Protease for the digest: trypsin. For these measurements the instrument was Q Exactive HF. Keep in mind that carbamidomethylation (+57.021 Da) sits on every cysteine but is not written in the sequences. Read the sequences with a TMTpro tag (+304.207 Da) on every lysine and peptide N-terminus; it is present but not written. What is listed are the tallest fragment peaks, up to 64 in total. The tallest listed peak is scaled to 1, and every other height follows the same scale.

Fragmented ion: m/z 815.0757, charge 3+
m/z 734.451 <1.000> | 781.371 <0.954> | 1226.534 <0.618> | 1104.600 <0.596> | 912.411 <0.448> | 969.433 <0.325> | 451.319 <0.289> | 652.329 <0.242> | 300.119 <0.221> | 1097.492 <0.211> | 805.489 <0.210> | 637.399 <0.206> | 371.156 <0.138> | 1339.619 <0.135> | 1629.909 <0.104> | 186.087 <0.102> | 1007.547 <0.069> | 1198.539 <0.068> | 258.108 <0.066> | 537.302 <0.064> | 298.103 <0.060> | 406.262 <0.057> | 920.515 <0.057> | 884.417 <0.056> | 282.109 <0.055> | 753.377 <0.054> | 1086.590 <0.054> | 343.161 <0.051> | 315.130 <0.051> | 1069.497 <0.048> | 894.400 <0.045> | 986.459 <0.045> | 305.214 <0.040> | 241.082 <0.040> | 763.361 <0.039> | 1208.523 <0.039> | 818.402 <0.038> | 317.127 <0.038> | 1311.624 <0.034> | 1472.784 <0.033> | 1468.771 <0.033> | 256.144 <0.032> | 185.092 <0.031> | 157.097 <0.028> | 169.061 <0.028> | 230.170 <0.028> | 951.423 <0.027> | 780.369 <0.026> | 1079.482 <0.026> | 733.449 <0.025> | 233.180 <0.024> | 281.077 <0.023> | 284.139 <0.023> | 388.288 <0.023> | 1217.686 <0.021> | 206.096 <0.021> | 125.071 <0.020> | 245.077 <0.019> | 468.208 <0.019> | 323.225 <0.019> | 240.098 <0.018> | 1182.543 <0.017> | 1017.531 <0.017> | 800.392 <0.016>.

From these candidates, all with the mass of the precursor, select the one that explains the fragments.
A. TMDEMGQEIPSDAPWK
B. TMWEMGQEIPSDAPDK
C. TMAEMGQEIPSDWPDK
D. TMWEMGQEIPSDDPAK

Select A (TMDEMGQEIPSDAPWK). How many b and y ions does each candidate match? 17 for A, 4 for B, 4 for C and 4 for D.

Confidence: very high, 99%
Fragment matches:
- int. PS-CO, 157.10
- int. PS, 185.09
- int. GQ, 186.09
- int. QE-H2O, 240.10
- int. DE, 245.08
- int. PW-CO, 256.14
- int. QE, 258.11
- int. PSD-H2O, 282.11
- int. PW, 284.14
- int. PSD, 300.12
- intact tag, 305.21
- int. GQE, 315.13
- int. MGQ, 317.13
- int. PSDA, 371.16
- b1, 406.26
- y1, 451.32
- int. PSDAP, 468.21
- b2, 537.30
- y2, 637.40
- b3, 652.33
- y3, 734.45
- a4, 753.38
- b4-H2O, 763.36
- b4, 781.37
- y4, 805.49
- a5, 884.42
- b5-H2O, 894.40
- b5, 912.41
- y5, 920.52
- b6-H2O, 951.42
- b6, 969.43
- y6, 1007.55
- a7, 1069.50
- b7-H2O, 1079.48
- y7-H2O, 1086.59
- b7, 1097.49
- y7, 1104.60
- a8, 1198.54
- b8-H2O, 1208.52
- y8, 1217.69
- b8, 1226.53
- a9, 1311.62
- b9, 1339.62